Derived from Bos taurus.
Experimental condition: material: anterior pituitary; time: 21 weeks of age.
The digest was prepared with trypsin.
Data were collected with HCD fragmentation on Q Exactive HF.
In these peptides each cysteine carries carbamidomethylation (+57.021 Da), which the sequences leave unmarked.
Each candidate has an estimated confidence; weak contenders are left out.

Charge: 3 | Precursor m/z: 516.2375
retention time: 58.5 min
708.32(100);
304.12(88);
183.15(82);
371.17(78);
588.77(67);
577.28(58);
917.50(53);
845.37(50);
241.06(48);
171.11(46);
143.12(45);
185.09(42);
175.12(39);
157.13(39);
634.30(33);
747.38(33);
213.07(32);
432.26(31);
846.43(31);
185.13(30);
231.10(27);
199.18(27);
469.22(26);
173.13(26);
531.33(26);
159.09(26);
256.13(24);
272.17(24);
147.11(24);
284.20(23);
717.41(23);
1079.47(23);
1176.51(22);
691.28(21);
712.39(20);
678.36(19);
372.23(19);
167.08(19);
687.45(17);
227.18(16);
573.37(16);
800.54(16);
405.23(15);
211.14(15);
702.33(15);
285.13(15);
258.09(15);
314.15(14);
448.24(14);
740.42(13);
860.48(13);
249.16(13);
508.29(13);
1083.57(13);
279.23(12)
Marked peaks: 175.12 (y1) | 258.09 (b2) | 371.17 (b3) | 448.24 (y3) | 469.22 (internal PSFH) | 577.28 (y4) | 588.77 (y9++) | 691.28 (y5-NH3) | 702.33 (b6) | 708.32 (y5) | 845.37 (y6) | 1079.47 (y8) | 1176.51 (y9)
Putative peptide: CPIPSFHMELCR
Assignment confidence: 0.99
PTMs: only the fixed ones
Molecular formula: C66H103N19O18S3
Calculated monoisotopic mass: 1545.6891 Da
Error: +1.0 ppm
Share of listed intensity explained: 31%
Cleavages seen: 8 of 11
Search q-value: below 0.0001
Protein match: Iduronate 2-sulfatase (IDS, A0AAA9SE69)
Observed mass: 1545.691 Da
Stretches of unproven order: C1-P2, S5-F6, L10-C11
Further peaks fit a co-eluting peptide: IGLINDMVR (2+, m/z 515.79): 171.11 (b2) | 284.20 (b3) | 405.23 (y3) | 634.30 (y5) | 747.38 (y6)